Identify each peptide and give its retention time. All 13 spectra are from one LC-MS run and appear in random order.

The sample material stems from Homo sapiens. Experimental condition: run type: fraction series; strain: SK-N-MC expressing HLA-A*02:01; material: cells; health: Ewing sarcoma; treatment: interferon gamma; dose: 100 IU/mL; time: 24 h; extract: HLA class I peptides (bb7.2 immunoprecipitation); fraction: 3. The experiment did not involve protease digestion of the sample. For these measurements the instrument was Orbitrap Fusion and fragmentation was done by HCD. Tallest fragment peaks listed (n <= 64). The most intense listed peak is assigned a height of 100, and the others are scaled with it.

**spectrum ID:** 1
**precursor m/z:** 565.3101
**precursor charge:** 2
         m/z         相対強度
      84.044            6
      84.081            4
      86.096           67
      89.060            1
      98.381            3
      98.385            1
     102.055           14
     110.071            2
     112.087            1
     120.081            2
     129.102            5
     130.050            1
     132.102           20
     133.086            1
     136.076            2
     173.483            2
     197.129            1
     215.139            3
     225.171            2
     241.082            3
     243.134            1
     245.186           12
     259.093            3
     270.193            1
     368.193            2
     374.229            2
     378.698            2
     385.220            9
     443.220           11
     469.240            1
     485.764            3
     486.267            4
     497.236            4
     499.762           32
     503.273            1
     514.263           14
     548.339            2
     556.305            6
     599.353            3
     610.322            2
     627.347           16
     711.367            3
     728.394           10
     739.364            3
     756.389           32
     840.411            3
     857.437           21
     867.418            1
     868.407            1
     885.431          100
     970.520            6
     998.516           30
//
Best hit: RLDELEELL (near certain)
Explained peaks:
b7	885.431
imm. L/I	86.096
b6	756.389
b8++	499.762
b8	998.516
a7	857.437
y1	132.102
b5	627.347
b4	514.263
imm. E	102.055
y2	245.186
b7++	443.220
a6	728.394
b3	385.220
imm. E-H2O	84.044
a8	970.520
precursor-H2O++	556.305
b4-NH3	497.236
a4	486.267
a5	599.353
b6-NH3	739.364
int EE	259.093
int EL-CO	215.139
int EE-H2O	241.082
b3-NH3	368.193
y3	374.229
b5-NH3	610.322
b6++	378.698
b7-H2O	867.418
b7-NH3	868.407
imm. R-NH3	112.087
b2	270.193
y4	503.273
int EL	243.134
RT: 89.3 min

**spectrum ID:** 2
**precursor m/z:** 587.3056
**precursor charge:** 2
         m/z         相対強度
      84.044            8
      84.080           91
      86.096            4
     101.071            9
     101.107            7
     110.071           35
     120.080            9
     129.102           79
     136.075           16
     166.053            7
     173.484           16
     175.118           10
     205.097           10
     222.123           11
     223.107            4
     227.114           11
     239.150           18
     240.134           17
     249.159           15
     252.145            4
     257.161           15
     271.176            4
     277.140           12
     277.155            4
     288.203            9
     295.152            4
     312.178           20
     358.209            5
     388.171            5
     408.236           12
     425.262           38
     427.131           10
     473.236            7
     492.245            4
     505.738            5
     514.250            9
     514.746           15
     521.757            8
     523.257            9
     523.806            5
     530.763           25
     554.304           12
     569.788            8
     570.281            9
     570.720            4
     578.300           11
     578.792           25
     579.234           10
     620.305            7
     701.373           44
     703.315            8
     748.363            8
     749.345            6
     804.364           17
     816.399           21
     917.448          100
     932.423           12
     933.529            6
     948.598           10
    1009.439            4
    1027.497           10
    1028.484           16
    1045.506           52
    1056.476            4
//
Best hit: KQTDFEHRI (near certain)
Explained peaks:
y7	917.448
imm. K-NH3	84.080
y8	1045.506
y5	701.373
y3	425.262
imm. H	110.071
precursor-NH3++	578.792
y6	816.399
b2-H2O	239.150
b2-NH3	240.134
y8-NH3	1028.484
y8-NH3++	514.746
b2	257.161
y3-NH3	408.236
y4	554.304
precursor-H2O++	578.300
y8-H2O	1027.497
imm. Q	101.071
imm. F	120.080
y8++	523.257
int FEHR	570.281
y8-H2O++	514.250
y2	288.203
b8++	521.757
imm. E-H2O	84.044
b4	473.236
a1	101.107
b5	620.305
b6	749.345
b3	358.209
imm. L/I	86.096
y2-NH3	271.176
RT: 26.6 min

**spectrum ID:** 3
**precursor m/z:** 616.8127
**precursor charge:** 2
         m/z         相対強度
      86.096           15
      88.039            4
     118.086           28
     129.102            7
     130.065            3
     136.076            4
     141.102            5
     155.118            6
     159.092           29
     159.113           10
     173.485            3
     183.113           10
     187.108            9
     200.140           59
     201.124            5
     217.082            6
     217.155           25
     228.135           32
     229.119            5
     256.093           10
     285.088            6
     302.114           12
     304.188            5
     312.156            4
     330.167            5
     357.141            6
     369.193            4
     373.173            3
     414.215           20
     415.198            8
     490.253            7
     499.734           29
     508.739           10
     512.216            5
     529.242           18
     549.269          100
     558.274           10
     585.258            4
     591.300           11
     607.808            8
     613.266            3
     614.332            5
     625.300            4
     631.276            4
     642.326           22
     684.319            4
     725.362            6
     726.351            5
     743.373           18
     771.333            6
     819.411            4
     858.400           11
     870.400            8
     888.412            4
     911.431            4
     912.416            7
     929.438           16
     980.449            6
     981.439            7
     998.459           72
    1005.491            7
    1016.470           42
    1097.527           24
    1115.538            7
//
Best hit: NLWDLTDASVV (near certain)
Explained peaks:
b9-H2O	998.459
a2	200.140
b9	1016.470
b2	228.135
imm. W	159.092
y1	118.086
y2	217.155
b10-H2O	1097.527
b5	642.326
b3	414.215
b4	529.242
b6	743.373
b8	929.438
imm. L/I	86.096
int WD	302.114
y6	591.300
b7	858.400
int SV-CO	159.113
int SV	187.108
int LWD	415.198
precursor-H2O++	607.808
b8-NH3	912.416
y9	1005.491
b10	1115.538
y5	490.253
int TD	217.082
b6-H2O	725.362
int DL-CO	201.124
y3	304.188
a5	614.332
int DLT	330.167
b6-NH3	726.351
int DL	229.119
b4-NH3	512.216
b5-NH3	625.300
imm. D	88.039
int DLT-H2O	312.156
b8-H2O	911.431
y8	819.411
int DASV	373.173
RT: 108.9 min

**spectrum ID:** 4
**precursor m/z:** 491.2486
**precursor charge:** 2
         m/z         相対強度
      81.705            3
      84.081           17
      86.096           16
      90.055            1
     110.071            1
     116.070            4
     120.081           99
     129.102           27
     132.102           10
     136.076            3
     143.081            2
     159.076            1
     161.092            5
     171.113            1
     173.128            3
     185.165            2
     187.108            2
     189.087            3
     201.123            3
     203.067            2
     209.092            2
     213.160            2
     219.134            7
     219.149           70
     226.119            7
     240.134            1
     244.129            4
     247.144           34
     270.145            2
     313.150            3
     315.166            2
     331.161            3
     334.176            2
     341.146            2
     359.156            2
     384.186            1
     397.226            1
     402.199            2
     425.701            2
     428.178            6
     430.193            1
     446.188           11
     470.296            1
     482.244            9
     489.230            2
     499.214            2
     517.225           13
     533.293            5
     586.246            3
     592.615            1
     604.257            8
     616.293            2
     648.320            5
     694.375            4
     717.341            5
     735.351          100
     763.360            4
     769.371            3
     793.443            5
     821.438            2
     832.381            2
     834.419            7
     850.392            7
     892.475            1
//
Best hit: FVSDKDASL (near certain)
Explained peaks:
y7	735.351
imm. F	120.081
a2	219.149
b2	247.144
imm. K-NH3	84.081
imm. L/I	86.096
int SDKD	446.188
y1	132.102
precursor-H2O++	482.244
b8	850.392
y2	219.134
y8	834.419
y7-H2O	717.341
y6	648.320
y5	533.293
int DK	244.129
b7	763.360
int SDK	331.161
y2-H2O	201.123
int SDK-H2O	313.150
int KDAS	402.199
int KDA	315.166
int DKD	359.156
b3	334.176
b8-H2O	832.381
int SD	203.067
b8++	425.701
int VS	187.108
int AS	159.076
int DKDA	430.193
Looks chimeric with: STVEKLYAA, 2+, precursor 491.27. Ions: y1 90.055, y2 161.092, b2 189.087, y6 694.375, y7 793.443, b7 821.438, b8 892.475
RT: 40.1 min

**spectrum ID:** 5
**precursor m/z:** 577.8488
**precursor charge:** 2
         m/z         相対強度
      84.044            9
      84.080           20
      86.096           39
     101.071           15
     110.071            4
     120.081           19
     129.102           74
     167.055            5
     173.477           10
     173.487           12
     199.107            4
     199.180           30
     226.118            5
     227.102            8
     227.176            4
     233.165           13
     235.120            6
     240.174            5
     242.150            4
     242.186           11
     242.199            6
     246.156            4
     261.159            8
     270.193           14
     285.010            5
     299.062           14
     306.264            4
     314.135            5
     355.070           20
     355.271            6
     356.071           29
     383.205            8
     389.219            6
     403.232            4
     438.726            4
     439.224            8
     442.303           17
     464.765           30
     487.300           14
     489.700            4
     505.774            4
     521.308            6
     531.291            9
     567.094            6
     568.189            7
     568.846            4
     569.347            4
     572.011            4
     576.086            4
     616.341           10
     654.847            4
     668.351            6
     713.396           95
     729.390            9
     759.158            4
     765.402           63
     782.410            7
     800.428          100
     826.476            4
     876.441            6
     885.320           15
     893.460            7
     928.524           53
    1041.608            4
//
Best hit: ILKSPEIQRA (near certain)
Explained peaks:
y7	800.428
y6	713.396
y8	928.524
imm. L/I	86.096
y8++	464.765
a2	199.180
imm. K-NH3	84.080
b4	442.303
imm. Q	101.071
y4	487.300
int LK	242.186
y5	616.341
imm. E-H2O	84.044
int PE	227.102
y7-H2O	782.410
b3	355.271
y9++	521.308
int SPE	314.135
precursor-H2O++ iso1	569.347
int IQ	242.150
y9	1041.608
b2	227.176
int PE-CO	199.107
precursor-H2O++	568.846
y2	246.156
Looks chimeric with: FLQPHQREV, 2+, precursor 577.31. Ions: b2 261.159, b3 389.219, y3 403.232, y4 531.291, y5 668.351, y6 765.402, y7 893.460
RT: 31.8 min

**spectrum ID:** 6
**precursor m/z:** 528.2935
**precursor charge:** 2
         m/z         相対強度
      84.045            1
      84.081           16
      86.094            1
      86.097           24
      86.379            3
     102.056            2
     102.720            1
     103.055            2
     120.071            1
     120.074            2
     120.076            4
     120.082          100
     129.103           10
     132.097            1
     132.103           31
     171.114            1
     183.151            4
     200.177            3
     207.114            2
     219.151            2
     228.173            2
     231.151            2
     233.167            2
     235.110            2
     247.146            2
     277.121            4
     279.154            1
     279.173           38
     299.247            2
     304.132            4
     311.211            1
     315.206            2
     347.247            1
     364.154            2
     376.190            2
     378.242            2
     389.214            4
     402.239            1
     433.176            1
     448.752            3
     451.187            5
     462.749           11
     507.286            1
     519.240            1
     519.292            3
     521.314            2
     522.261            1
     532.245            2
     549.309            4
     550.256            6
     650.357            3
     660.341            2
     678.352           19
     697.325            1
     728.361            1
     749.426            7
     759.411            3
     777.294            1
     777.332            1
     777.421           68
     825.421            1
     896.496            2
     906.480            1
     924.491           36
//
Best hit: KVSSFEVFL (near certain)
Explained peaks:
imm. F	120.082
b7	777.421
y2	279.173
b8	924.491
y1	132.103
imm. L/I	86.097
b6	678.352
imm. K-NH3	84.081
b8++	462.749
a7	749.426
int SSFE	451.187
int FE	277.121
b5	549.309
b7++	389.214
b7-H2O	759.411
precursor-H2O++	519.292
a6	650.357
a2	200.177
imm. E	102.056
int VF-CO	219.151
int FEV	376.190
int SFE	364.154
b6-H2O	660.341
y3	378.242
int VF	247.146
b2	228.173
a8	896.496
b3	315.206
a5	521.314
int SF-CO	207.114
int SF	235.110
y4	507.286
b4	402.239
b8-H2O	906.480
imm. E-H2O	84.045
RT: 81.6 min

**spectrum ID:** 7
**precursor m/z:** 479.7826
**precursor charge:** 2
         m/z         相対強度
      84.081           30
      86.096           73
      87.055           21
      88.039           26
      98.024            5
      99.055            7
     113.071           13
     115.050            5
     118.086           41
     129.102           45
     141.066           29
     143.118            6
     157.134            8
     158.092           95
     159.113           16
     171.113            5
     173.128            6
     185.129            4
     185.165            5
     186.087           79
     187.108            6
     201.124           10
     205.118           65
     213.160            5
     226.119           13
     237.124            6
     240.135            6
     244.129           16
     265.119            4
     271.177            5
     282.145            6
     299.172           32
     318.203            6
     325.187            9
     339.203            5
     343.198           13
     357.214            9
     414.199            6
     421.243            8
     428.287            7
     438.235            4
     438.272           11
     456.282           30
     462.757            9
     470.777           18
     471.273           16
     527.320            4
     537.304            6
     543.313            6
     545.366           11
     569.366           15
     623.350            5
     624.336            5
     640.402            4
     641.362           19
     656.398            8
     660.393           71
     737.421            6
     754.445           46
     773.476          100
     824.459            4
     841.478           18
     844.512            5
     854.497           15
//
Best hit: NALDKVLSV (near certain)
Explained peaks:
y7	773.476
a2	158.092
b2	186.087
imm. L/I	86.096
y6	660.393
y2	205.118
b7	754.445
y1	118.086
b3	299.172
int LDKV	456.282
imm. K-NH3	84.081
imm. D	88.039
a1	87.055
b6	641.362
b8	841.478
precursor-H2O++	470.777
precursor-NH3++	471.273
int DK	244.129
int DKV	343.198
y5	545.366
int LS	201.124
int LDK	357.214
int AL-CO	157.134
b8++	421.243
int KVLS	428.287
b7-NH3	737.421
int LS-CO	173.128
b4	414.199
b3-NH3	282.145
y2-H2O	187.108
y3	318.203
y8	844.512
b6-NH3	624.336
a3	271.177
int VL-CO	185.165
int VL	213.160
b6-H2O	623.350
int AL	185.129
b8-NH3	824.459
RT: 69.4 min

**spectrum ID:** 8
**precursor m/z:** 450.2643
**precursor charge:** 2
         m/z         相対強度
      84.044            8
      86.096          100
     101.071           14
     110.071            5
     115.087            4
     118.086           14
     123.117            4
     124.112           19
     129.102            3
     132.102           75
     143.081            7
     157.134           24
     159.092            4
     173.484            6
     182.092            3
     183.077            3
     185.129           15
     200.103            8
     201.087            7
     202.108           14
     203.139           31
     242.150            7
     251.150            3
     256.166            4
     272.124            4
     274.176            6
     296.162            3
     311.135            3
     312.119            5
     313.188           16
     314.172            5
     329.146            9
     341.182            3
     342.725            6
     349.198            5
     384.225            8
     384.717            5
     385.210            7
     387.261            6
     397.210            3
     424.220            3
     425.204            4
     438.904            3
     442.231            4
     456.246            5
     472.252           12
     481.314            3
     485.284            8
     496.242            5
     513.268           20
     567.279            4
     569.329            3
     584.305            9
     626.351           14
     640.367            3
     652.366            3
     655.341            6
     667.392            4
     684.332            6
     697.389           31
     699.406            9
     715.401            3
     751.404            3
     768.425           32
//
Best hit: AAVAEALAAL (very likely)
Explained peaks:
imm. L/I	86.096
y1	132.102
b9	768.425
b8	697.389
y2	203.139
b6	513.268
b4	313.188
y2-H2O	185.129
b7	626.351
imm. E-H2O	84.044
int AEAL	385.210
b3	242.150
int AE	201.087
b2	143.081
y4	387.261
y3	274.176
int EAL	314.172
int AEA	272.124
b5	442.231
a2	115.087
y3-H2O	256.166
b5-H2O	424.220
int AE-H2O	183.077
y6-H2O	569.329
int EAL-H2O	296.162
y7-H2O	640.367
Looks chimeric with: RLSDPDWIHLV, 3+, precursor 450.91. Ions: y1 118.086, b4 472.252, y4 481.314, y5 667.392, b6 684.332
RT: 79.7 min

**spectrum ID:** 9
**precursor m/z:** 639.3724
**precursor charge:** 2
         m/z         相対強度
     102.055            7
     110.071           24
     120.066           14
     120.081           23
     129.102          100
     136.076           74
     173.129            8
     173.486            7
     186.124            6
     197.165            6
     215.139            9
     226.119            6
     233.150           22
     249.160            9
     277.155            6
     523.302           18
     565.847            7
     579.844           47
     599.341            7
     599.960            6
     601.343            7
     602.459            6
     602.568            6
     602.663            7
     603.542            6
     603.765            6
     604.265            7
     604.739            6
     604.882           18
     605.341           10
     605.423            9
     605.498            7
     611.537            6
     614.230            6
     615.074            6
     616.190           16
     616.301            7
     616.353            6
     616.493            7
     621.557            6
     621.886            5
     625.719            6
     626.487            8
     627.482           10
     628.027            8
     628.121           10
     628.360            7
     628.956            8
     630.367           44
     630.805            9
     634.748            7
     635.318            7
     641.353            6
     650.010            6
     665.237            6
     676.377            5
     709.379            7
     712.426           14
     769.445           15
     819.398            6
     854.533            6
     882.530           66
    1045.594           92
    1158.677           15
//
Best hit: KILEDIGLYLT (near certain)
Explained peaks:
b9	1045.594
imm. Y	136.076
b8	882.530
b10++	579.844
precursor-H2O++	630.367
y2	233.150
b9++	523.302
b7	769.445
b10	1158.677
y1	120.066
b6	712.426
int LY-CO	249.160
y2-H2O	215.139
y1-H2O	102.055
b5	599.341
a8	854.533
int LY	277.155
RT: 91.3 min

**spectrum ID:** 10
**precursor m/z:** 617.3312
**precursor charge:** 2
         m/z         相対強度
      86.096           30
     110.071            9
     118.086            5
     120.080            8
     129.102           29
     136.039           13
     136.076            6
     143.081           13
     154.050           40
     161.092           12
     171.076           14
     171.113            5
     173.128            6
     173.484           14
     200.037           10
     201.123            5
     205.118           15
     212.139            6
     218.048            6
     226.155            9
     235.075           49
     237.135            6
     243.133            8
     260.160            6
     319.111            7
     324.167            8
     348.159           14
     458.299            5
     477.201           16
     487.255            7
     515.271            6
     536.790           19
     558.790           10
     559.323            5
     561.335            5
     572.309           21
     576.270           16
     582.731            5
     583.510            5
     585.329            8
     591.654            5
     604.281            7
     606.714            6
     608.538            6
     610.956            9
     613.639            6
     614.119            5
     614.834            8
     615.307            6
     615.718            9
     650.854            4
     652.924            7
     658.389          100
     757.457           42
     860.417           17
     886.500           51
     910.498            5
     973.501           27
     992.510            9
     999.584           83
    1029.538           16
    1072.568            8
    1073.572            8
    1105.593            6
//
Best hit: SM[Oxidation]LEVPRSISV (near certain)
Explained peaks:
y6	658.389
y9	999.584
y8	886.500
b2	235.075
y7	757.457
imm. L/I	86.096
b5	576.270
b9	1029.538
b4	477.201
y2	205.118
b3	348.159
b2-CH4SO	171.076
b10++	558.790
int LE	243.133
precursor-CH4SO++	585.329
b9++	515.271
int SI-CO	173.128
y5	561.335
int SI	201.123
y1	118.086
Looks chimeric with: KLM[Oxidation]DEVAGIVAA, 2+, precursor 616.83. Ions: y2 161.092, y3 260.160, b8 860.417, b9 973.501, b10 1072.568
RT: 63.1 min

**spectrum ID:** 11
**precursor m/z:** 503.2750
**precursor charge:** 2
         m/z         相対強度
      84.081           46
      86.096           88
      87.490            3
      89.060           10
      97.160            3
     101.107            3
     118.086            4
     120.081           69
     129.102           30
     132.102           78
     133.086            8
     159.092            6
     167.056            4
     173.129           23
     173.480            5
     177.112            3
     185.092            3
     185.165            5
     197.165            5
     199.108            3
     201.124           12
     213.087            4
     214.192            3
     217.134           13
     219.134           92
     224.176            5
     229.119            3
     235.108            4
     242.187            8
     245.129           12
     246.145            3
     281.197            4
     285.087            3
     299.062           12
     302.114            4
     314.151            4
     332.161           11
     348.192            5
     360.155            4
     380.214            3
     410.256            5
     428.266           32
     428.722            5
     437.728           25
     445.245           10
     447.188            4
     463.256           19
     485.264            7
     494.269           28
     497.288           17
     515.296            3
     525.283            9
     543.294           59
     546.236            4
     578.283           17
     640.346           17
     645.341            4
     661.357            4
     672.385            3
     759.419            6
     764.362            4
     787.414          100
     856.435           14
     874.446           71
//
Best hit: KLWDPFSL (near certain)
Explained peaks:
b6	787.414
y2	219.134
imm. L/I	86.096
y1	132.102
b7	874.446
imm. F	120.081
b4	543.294
imm. K-NH3	84.081
b3	428.266
precursor-H2O++	494.269
b7++	437.728
y4	463.256
b5	640.346
y5	578.283
b7-H2O	856.435
int PF-CO	217.134
y2-H2O	201.124
int PF	245.129
int PFS	332.161
y4-H2O	445.245
b4-H2O	525.283
b2	242.187
a6	759.419
imm. W	159.092
b7-H2O++	428.722
b3-H2O	410.256
b2-H2O	224.176
y3-H2O	348.192
int DPF	360.155
int PFS-H2O	314.151
int DP	213.087
int DPFS	447.188
int WD	302.114
int WDPF	546.236
int FS	235.108
y6	764.362
a4	515.296
int DP-CO	185.092
a1	101.107
a2	214.192
RT: 96.6 min

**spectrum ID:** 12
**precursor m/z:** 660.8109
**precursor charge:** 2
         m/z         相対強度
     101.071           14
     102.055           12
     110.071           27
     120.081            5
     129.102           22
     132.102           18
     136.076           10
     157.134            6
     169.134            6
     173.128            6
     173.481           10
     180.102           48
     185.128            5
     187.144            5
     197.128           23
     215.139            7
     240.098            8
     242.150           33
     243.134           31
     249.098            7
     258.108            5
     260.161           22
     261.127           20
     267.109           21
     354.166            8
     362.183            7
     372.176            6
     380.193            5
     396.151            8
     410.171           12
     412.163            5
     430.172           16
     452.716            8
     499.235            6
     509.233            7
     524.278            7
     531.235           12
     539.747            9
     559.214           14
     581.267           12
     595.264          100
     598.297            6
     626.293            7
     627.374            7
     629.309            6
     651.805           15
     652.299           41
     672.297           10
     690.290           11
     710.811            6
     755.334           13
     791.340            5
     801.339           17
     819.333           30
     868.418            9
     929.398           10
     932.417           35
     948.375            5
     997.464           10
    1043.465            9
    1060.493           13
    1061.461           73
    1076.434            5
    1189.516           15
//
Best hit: LM[Oxidation]YEHELEQL (near certain)
Explained peaks:
b9++	595.264
b8	1061.461
precursor-NH3++	652.299
b7	932.417
y2-H2O	242.150
y2-NH3	243.134
b6	819.333
imm. H	110.071
b2-CH4SO	197.128
y2	260.161
int EH	267.109
b2	261.127
y1	132.102
int YEH	430.172
precursor-H2O++	651.805
b9	1189.516
int YEHE	559.214
imm. Q	101.071
y8	1060.493
b6-CH4SO	755.334
b6++	410.171
imm. E	102.055
b8++	531.235
b5	690.290
b8-CH4SO	997.464
imm. Y	136.076
b7-CH4SO	868.418
int EQ-H2O	240.098
int EHE	396.151
b5-CH4SO	626.293
int EHEL	509.233
int EH-H2O	249.098
int HEL-H2O	362.183
y3-NH3	372.176
int HEL	380.193
a6	791.340
int YEH-H2O	412.163
int EQ	258.108
RT: 64.1 min

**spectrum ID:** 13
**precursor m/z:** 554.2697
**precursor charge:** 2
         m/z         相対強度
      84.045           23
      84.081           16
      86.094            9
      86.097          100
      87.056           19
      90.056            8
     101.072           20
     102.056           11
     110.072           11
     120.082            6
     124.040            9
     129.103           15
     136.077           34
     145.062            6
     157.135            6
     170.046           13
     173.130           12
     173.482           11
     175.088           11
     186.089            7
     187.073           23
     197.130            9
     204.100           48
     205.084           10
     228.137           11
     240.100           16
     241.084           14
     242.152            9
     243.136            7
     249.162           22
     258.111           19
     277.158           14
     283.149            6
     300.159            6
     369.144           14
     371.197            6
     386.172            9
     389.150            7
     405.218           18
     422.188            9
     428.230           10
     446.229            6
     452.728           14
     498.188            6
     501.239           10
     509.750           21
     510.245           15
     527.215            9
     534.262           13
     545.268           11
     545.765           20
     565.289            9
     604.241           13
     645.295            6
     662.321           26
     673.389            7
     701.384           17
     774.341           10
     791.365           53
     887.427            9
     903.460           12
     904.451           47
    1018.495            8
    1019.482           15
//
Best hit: YLQEQELNA (near certain)
Explained peaks:
imm. L/I	86.097
b6	791.365
y2	204.100
b7	904.451
imm. Y	136.077
b5	662.321
y2-NH3	187.073
imm. E-H2O	84.045
a2	249.162
imm. Q	101.072
precursor-NH3++	545.765
int QE	258.111
imm. N	87.056
b3	405.218
int QE-H2O	240.100
b2	277.158
b4	534.262
imm. E	102.056
precursor-H2O++	545.268
int LN	228.137
b6-NH3	774.341
b7-NH3	887.427
int QEQ	386.172
int LQ	242.152
y1	90.056
b8	1018.495
y2-H2O	186.089
int EL	243.136
int LQE	371.197
y3-NH3	300.159
y4	446.229
b5-NH3	645.295
RT: 51.8 min